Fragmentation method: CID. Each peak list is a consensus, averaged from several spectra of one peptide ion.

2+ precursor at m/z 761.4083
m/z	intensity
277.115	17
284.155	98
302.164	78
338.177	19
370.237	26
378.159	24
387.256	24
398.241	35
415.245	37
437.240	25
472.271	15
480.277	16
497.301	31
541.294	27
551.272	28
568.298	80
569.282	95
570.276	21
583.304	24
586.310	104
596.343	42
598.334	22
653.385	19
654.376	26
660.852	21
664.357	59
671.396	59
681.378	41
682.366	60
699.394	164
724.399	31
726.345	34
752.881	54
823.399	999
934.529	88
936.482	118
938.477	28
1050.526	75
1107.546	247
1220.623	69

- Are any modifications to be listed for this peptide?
  No, none to report.

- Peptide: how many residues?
  14 residues long.

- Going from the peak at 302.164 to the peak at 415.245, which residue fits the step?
  The gap amounts to 113.081; the matching residue is leucine or isoleucine (L/I) at residue mass 113.084.

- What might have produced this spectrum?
  TTVLGNIPGTMVYR [almost certain, 99%]

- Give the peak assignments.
  b3-H2O 284.16 | b3 302.16 | y2 338.18 | a4 387.26 | b4 415.25 | y3 437.24 | b5 472.27 | b6-NH3 569.28 | b6-NH3 iso1 570.28 | b6 586.31 | a7 671.40 | b7-H2O 681.38 | b7-NH3 682.37 | b7 699.39 | y6 726.35 | prec-NH3(2+) 752.88 | y7 823.40 | y8 936.48 | y9 1050.53 | y10 1107.55 | y11 1220.62

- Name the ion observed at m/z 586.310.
  The peak at m/z 586.310 belongs to b6, i.e. the first 6 residues (TTVLGN), charge 1+.

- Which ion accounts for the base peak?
  m/z 823.399 is y7: the last 7 residues (PGTMVYR), charge 1+.

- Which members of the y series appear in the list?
  y2, y3, y6, y7, y8, y9, y10 and y11.

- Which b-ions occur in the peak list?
  b3, b4, b5, b6 and b7.